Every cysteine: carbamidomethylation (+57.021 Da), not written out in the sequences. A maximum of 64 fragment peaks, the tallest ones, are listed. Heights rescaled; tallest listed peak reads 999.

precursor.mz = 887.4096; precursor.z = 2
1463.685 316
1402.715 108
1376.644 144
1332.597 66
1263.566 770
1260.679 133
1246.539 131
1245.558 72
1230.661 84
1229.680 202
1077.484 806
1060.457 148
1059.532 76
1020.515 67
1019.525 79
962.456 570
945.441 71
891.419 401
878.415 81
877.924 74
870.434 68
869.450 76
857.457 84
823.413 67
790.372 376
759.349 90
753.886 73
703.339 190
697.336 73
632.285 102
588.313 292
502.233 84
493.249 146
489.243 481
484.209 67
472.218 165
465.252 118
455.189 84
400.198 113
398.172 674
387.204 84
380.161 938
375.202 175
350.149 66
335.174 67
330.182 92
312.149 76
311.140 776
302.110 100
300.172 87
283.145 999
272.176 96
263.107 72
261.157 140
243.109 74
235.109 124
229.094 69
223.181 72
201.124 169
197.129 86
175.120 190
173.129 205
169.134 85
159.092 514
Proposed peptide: YFSLWDATSDVNNNK - 99%
Modifications: none; Elemental formula: C79H112N20O27; Precursor mass error: +2.3 ppm; Cleavages seen: 12 of 14; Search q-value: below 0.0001; From protein: Uncharacterized protein (A0A8R2G990); Location: 416-430; Taxon: Bombyx mori; Order not shown by the fragments: Y1-F2, N14-K15
Fragment assignments: a2 (283.145), b3-H2O (380.161), y10 (1077.484), b2 (311.140), y11 (1263.566), b3 (398.172), y9 (962.456), imm W (159.092), y4 (489.243), y8 (891.419), y7 (790.372), y13 (1463.685), y5 (588.313), internal SL-CO (173.129), y6 (703.339), y3 (375.202), internal SL (201.124), y4-NH3 (472.218), y10-NH3 (1060.457), b4-H2O (493.249), y12 (1376.644), y2 (261.157), y11-NH3 (1246.539), internal FS (235.109), y11(2+) (632.285), internal LW-CO (272.176), internal LW (300.172), internal SLW (387.204), internal SLWD (502.233), b5 (697.336), y11-H2O (1245.558), internal NN (229.094)

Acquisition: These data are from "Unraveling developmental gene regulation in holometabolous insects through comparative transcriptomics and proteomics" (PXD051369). The analysed material came from Bombyx mori. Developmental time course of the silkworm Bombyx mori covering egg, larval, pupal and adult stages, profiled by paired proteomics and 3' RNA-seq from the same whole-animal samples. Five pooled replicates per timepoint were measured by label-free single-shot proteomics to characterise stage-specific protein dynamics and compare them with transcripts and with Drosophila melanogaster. Experimental condition: material: whole animal; time: pupa, day 3 post-pupation; stage: pupa. Protease used: trypsin. Recorded with HCD fragmentation (instrument: Orbitrap Exploris 480).